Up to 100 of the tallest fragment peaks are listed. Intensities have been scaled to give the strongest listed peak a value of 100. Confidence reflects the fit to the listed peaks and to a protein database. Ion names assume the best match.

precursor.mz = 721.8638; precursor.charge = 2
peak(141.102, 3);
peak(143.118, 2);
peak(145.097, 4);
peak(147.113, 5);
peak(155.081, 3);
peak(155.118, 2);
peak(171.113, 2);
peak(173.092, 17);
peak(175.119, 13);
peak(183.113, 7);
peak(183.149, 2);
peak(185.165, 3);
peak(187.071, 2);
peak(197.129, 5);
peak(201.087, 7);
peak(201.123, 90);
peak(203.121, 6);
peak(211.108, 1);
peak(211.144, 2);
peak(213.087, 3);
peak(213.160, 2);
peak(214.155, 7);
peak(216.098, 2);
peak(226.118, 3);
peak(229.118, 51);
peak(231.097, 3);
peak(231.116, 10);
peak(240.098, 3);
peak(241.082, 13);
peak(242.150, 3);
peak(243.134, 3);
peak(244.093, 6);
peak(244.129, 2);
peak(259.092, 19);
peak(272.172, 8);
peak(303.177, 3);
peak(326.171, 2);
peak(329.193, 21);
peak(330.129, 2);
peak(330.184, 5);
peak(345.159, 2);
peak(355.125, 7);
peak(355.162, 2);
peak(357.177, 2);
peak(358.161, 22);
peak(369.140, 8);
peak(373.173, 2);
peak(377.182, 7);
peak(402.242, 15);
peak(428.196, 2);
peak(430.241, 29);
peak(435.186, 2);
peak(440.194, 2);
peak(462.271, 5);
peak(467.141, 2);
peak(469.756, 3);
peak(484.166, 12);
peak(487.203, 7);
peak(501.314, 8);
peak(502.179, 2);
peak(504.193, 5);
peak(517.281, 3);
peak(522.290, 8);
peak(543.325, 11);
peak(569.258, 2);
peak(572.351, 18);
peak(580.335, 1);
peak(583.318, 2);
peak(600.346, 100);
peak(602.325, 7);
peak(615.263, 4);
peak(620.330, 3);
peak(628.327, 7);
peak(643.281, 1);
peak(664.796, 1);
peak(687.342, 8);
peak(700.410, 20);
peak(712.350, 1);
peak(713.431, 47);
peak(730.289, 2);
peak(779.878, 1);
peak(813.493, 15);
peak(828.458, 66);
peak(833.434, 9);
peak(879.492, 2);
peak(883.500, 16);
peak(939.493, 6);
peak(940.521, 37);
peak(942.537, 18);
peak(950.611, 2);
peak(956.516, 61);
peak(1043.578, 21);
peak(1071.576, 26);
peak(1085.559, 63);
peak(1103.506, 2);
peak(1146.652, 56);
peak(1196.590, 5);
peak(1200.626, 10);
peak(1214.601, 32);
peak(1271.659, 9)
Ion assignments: 175.12 y1 | 272.17 y2 | 329.19 y3 | 430.24 y4 | 543.33 y5 | 600.35 y6 | 713.43 y7 | 828.46 y8 | 956.52 y9 | 1085.56 y10 | 1214.60 y11 | 229.12 b2 | 358.16 b3 | 487.20 b4 | 615.26 b5 | 730.29 b6 | 583.32 y6-NH3 | 939.49 y9-NH3 | 469.76 y9-H2O++ | 1196.59 y11-H2O | 211.11 b2-H2O | 201.12 a2 | 143.12 int(LG-CO) | 155.08 int(GP) | 171.11 int(LG) | 216.10 int(QD-CO) | 231.10 int(EE-CO) | 241.08 int(EE-H2O) | 243.13 int(LE) | 244.09 int(QD) | 259.09 int(EE) | 357.18 int(QDL) | 502.18 int(EEQD)
Interpretation: DLEEQDLGLTGPR, 0.90
Mods: none
Elemental formula: C60H99N17O24
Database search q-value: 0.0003
From protein: Putative E3 ubiquitin-protein ligase UNKL (Unkl, Q5FWH2)
Protein's organism: Mus musculus
Neutral mass: 1441.713 Da
Stretches of unproven order: D1-L2

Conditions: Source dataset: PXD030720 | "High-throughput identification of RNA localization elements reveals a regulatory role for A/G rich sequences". The material is from Mus musculus. The sample: material: RNA pull-down eluate from differentiated neuronal cell lysate; extract: desthiobiotinylated RNA affinity purification. The proteins underwent trypsin digestion. Recorded on Q Exactive HF. Fragment m/z values are singly charged equivalents where a charge could be assigned, and as recorded otherwise.